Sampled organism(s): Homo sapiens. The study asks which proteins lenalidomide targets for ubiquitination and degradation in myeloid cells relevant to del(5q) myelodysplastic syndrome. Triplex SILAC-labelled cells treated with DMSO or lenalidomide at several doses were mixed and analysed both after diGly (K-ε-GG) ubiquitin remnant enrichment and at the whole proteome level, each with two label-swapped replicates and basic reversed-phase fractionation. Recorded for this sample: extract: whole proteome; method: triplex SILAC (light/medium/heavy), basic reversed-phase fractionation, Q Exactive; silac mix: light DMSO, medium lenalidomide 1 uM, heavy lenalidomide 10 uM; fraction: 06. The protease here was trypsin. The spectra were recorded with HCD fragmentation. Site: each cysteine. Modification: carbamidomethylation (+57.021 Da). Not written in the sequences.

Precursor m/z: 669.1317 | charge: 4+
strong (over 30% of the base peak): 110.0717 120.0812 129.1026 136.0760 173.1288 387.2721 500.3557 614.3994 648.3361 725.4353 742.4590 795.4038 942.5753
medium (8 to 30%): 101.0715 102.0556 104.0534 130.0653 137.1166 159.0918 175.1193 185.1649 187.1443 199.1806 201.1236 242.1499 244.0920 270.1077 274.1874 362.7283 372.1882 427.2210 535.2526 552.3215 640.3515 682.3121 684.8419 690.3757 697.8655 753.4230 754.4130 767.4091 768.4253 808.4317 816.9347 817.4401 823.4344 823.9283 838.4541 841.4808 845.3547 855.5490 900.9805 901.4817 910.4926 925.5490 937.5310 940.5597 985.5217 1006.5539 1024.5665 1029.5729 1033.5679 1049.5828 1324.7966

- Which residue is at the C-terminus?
  That is arginine (R).

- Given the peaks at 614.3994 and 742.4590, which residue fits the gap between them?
  A difference of 128.0596 is observed; it matches glutamine (Q), residue mass 128.0586.

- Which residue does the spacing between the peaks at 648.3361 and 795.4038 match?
  Here the gap is 147.0677, a match for phenylalanine (F) with its residue mass of 147.0684.

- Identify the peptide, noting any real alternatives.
  DQKYIFPTLDKPSVVSLQNLIVR - 99%

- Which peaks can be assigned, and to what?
  101.0715	imm Q
120.0812	imm F
136.0760	imm Y
173.1288	int SL-CO
175.1193	y1
201.1236	int SL
242.1499	int LQ
244.0920	b2
274.1874	y2
372.1882	b3
387.2721	y3
427.2210	int PTLD
500.3557	y4
535.2526	b4
552.3215	int KYIF
614.3994	y5
648.3361	b5
725.4353	y6-NH3
742.4590	y6
767.4091	b13 2+
795.4038	b6
816.9347	b14 2+
817.4401	b14 2+ isotope
855.5490	y7
900.9805	b16-H2O 2+
901.4817	b16-NH3 2+
925.5490	y8-NH3
942.5753	y8
1324.7966	y12

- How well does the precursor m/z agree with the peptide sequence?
  Error +2.8 ppm vs. calculated m/z 669.1298.

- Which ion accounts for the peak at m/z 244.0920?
  The ion b2 accounts for m/z 244.0920: the first 2 residues (DQ), charge 1+.

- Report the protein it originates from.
  Rho guanine nucleotide exchange factor 2 (ARHGEF2, Q92974), residues 507 to 529.